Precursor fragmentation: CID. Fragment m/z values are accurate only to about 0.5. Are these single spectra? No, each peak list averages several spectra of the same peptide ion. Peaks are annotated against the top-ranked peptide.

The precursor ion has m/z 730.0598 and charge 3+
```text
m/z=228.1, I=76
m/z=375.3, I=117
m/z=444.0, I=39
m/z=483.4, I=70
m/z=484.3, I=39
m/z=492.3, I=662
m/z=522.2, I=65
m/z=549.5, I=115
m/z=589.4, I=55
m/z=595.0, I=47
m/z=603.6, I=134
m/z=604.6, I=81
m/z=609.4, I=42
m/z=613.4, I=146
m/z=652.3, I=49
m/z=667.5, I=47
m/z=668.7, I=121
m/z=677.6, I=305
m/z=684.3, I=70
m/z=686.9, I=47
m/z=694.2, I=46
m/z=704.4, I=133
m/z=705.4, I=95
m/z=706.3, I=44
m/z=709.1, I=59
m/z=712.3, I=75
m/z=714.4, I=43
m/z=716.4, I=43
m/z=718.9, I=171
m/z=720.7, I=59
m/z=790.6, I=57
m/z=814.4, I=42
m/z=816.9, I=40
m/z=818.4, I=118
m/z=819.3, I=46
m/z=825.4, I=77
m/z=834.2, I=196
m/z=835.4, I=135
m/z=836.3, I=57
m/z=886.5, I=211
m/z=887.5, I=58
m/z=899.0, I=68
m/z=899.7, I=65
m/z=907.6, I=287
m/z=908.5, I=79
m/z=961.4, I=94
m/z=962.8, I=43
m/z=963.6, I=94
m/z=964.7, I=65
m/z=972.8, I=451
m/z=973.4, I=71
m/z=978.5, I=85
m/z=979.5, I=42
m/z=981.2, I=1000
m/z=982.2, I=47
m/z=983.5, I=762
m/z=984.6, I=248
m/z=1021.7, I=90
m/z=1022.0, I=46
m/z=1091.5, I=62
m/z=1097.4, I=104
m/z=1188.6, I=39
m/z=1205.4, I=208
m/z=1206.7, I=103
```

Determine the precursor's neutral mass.
2187.158 Da, found by subtracting 1.00728 from the m/z and multiplying the difference by 3.

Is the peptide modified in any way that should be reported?
Nope.

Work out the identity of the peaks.
y5 589.4 | y8 +PAE 886.5 | y9 +P 983.5 | y9++ 492.3 | y10 +N 1097.4 | y10++ 549.5 | y11++ +Q 613.4 | y12++ +Q 677.6 | y14++ +LL 790.6 | y15++ +S 834.2 | y16++ +F 907.6 | y17++ +F 981.2 | b2 +NI 228.1 | b3 +F 375.3 | b4 +F 522.2 | b5 +S 609.4 | b8 +LLQ 963.6 | b9 +Q 1091.5 | b10 +N 1205.4 | b10++ 603.6 | b18++ 1021.7 | b6-H2O 704.4 | b7-NH3 818.4 | b10-NH3 1188.6 | b7-NH3 M+1 819.3 | y8 M+1 887.5 | b8 M+1 964.7 | y9 M+1 984.6

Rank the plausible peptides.
NIFFSLLQQNPPAEDTLLK (very strong)

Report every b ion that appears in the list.
b2, b3, b4, b5, b8, b9, b10 and b18.